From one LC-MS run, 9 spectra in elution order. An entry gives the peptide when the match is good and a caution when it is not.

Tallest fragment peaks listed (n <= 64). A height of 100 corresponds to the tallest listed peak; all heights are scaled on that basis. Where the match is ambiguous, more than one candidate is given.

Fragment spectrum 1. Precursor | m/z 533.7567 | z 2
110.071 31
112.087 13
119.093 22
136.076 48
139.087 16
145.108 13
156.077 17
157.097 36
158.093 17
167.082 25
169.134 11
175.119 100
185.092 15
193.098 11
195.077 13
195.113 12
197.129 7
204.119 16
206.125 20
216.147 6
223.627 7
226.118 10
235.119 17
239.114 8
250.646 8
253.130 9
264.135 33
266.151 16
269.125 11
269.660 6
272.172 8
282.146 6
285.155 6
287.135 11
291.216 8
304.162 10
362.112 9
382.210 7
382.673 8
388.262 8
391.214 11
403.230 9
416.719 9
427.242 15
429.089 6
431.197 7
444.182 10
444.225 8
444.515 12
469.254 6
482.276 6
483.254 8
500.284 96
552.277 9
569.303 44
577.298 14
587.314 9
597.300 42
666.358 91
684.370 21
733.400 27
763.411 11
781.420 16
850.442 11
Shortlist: unknown
Measured neutral mass: 1065.499 Da

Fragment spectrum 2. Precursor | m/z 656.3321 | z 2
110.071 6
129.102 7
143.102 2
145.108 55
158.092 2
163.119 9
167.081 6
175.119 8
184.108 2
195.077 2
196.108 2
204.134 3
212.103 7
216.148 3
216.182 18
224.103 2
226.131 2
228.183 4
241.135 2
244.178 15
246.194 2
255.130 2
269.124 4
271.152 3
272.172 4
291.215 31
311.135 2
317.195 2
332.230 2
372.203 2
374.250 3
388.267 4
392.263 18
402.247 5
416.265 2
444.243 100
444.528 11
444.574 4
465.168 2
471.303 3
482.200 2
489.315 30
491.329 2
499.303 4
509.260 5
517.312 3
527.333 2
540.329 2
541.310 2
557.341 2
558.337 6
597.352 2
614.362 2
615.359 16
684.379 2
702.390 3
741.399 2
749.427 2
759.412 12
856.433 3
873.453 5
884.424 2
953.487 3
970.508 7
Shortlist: not identified
Measured neutral mass: 1310.650 Da

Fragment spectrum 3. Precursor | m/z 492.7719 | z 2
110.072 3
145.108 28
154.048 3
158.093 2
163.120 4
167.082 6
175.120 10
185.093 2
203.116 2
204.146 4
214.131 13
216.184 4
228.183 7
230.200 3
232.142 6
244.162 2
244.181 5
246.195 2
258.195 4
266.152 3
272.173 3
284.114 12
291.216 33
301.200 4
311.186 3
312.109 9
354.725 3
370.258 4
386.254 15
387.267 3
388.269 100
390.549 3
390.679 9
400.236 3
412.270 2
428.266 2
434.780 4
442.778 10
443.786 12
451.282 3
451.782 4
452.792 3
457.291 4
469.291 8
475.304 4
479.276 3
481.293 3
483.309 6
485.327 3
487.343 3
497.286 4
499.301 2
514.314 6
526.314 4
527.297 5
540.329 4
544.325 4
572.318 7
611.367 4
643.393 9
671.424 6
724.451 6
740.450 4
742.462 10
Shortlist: not identified
Measured neutral mass: 983.529 Da

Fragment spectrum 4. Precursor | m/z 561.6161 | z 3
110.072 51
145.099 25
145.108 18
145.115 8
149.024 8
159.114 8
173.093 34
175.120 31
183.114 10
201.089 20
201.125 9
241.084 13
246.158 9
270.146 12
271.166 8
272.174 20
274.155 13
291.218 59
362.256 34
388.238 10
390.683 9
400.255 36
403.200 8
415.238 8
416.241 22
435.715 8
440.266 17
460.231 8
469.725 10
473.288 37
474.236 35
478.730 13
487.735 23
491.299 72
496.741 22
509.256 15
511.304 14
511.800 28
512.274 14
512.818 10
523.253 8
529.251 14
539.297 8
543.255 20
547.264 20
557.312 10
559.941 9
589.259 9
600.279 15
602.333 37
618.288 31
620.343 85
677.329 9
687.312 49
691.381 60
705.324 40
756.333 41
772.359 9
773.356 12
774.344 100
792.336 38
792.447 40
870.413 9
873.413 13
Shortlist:
#1 [iTRAQ4plex]-EEASGSSVTAEEAK[iTRAQ4plex] (99%)
Mass error: +0.9 ppm
Measured neutral mass: 1681.826 Da
Peak identities:
774.344  b7-H2O
620.343  y4
491.299  y3
691.381  y5
291.218  y1
687.312  b6-H2O
705.324  b6
473.288  y3-H2O
602.333  y4-H2O
474.236  b3
362.256  y2
173.093  int TA
618.288  b5
145.099  int TA-CO
543.255  b4-H2O
201.089  int EA
145.108  cleaved tag
600.279  b5-H2O
274.155  b1
873.413  b8-H2O
183.114  int VT-H2O
677.329  a6
201.125  int VT
403.200  b2

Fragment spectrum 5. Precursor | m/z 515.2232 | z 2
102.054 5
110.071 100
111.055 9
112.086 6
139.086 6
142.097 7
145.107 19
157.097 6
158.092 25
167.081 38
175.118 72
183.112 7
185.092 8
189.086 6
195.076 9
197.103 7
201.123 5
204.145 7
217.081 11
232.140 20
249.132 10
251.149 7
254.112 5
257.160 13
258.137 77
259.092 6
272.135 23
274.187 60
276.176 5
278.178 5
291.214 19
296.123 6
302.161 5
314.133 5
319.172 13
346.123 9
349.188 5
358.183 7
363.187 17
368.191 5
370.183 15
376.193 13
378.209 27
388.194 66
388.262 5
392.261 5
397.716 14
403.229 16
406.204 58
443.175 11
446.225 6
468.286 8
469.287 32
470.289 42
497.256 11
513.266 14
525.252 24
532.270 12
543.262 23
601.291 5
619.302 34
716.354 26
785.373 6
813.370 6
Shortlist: unassigned
Measured neutral mass: 1028.432 Da

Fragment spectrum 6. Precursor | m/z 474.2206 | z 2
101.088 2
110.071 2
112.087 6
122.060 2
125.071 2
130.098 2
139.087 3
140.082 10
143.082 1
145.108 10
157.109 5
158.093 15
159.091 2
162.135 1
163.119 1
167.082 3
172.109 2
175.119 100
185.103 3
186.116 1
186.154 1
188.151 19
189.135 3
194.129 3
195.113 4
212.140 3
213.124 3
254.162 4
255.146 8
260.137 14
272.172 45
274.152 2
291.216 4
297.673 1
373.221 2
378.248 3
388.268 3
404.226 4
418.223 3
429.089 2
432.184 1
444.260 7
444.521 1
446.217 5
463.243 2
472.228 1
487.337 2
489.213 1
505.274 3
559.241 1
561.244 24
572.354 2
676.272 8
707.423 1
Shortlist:
#1 [Acetyl]-ASGAGGSWGR (25%)
#2 another sequence or form (75%)
Measured neutral mass: 946.427 Da
Peak identities:
175.119  y1
158.093  y1-NH3
112.087  imm(R-NH3)
157.109  y1-H2O
418.223  y3
159.091  imm(W)

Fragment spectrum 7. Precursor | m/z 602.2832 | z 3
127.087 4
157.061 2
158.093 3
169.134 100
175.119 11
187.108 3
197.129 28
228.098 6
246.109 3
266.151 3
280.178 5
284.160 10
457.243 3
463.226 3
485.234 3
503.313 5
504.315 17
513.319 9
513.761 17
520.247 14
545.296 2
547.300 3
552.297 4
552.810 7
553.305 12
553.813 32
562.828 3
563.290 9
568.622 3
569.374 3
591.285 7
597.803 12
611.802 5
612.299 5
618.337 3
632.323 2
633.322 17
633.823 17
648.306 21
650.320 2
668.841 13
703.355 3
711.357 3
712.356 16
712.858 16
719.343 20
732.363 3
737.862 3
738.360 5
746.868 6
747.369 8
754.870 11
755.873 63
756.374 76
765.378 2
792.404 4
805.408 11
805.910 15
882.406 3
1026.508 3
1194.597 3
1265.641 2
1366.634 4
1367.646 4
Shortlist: unassigned
Measured neutral mass: 1803.828 Da

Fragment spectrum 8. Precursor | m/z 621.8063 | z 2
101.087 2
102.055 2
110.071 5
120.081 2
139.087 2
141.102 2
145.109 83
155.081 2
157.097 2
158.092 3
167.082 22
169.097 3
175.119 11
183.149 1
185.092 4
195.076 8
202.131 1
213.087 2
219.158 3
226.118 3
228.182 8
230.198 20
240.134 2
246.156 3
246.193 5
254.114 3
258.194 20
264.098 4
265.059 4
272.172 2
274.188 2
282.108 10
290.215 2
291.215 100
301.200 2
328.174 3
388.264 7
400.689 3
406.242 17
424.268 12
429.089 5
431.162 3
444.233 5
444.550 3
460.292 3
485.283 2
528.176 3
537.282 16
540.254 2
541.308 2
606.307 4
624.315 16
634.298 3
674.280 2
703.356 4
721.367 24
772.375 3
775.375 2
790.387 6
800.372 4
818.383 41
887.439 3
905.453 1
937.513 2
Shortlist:
#1 [iTRAQ4plex]-LPS[Phospho]PSMDK[iTRAQ4plex] (98%)
Mass error: +0.8 ppm
Measured neutral mass: 1241.598 Da
Peak identities:
291.215  y1
145.109  cleaved tag
721.367  y5
167.082  int PS-H2O
258.194  b1
230.198  a1
406.242  y2
624.315  y4
537.282  y3
424.268  b3-H3PO4
790.387  y6-H3PO4
185.092  int PS
606.307  y4-H2O
265.059  int PS[Phospho]
703.356  y5-H2O
887.439  y7-H3PO4
431.162  int PSMD
157.097  int PS-CO
274.188  y1-NH3

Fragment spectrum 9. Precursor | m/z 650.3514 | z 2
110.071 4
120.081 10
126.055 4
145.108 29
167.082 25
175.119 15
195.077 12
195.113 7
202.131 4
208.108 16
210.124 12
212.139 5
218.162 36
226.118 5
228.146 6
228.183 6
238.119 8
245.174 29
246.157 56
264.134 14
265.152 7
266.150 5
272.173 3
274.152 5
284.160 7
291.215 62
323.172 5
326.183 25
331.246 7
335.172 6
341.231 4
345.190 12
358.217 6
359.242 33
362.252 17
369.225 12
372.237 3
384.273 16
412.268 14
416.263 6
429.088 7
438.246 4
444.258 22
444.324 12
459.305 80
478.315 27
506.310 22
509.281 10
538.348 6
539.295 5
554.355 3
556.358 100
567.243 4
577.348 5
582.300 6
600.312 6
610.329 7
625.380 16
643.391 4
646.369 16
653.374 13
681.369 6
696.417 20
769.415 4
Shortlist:
#1 [iTRAQ4plex]-TLFAS[Phospho]PPAK[iTRAQ4plex] (98%)
Mass error: +0.2 ppm
Measured neutral mass: 1298.688 Da
Peak identities:
556.358  y4
459.305  y3
291.215  y1
246.157  b1
218.162  a1
359.242  b2
145.108  cleaved tag
478.315  a3
506.310  b3
696.417  y6-H3PO4
362.252  y2
646.369  b5-H3PO4
625.380  y5-H3PO4
120.081  imm(F)
331.246  a2
195.113  int PP
538.348  y4-H2O
577.348  b4
266.150  int PPA
341.231  b2-H2O

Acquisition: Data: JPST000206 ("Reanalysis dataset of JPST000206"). Sample organism: Homo sapiens. Protein cleavage by trypsin. Spectrometer: LTQ Orbitrap Velos.